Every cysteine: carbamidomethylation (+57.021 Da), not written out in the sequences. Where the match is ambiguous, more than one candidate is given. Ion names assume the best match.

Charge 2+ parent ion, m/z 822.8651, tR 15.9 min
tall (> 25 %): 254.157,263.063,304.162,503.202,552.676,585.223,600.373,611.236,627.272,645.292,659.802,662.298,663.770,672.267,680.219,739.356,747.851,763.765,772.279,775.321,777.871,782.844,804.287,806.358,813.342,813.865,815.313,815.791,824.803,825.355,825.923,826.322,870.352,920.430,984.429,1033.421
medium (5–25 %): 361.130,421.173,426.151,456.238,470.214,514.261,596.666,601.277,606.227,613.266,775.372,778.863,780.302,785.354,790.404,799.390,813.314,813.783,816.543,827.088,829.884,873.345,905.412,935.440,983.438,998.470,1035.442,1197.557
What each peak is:
- y5, 611.24
- y7 +TT, 813.34
- y8 +G, 870.35
- y9 +L, 983.44
- y11 +TL, 1197.56
- b4, 361.13
- b7 +STL, 662.30
- b8 +L, 775.37
- y8-CH4SO, 806.36
- parent-H2O(2+), 813.87
Sequence: SGESSTLLGTTSSDM(+15.99)R
Match confidence: probable, 90%
Formula: C63H109N19O30S
Monoisotopic mass: 1643.7308 Da
Explained intensity: 20%
Bonds covered: 6 of 15

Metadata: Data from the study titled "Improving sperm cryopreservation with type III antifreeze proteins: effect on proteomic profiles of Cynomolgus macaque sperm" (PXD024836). Experimental condition: organism: Macaca fascicularis; material: sperm. Proteolysis was carried out with trypsin. Data were collected on timsTOF Pro.